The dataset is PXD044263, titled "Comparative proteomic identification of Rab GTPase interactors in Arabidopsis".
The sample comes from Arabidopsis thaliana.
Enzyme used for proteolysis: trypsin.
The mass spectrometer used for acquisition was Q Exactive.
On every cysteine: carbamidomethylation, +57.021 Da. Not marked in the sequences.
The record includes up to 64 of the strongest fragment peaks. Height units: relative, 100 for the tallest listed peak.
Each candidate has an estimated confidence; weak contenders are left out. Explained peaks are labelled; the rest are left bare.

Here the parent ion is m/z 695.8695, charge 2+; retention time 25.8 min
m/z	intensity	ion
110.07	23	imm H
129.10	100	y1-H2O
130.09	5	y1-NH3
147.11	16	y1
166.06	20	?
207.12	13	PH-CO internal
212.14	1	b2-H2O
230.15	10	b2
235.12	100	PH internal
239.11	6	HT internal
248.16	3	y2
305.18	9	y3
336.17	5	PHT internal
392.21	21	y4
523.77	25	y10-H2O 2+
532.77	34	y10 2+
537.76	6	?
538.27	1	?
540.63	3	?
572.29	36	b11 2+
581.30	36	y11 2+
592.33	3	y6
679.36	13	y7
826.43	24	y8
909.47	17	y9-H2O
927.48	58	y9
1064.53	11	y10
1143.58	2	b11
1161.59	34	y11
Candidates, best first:
1. TKPHTFSSISGTK | 99%
Modified residues: none | Cleavages seen: 10 of 12 | Order not fixed by the main ion series: T1-K2, S8-I9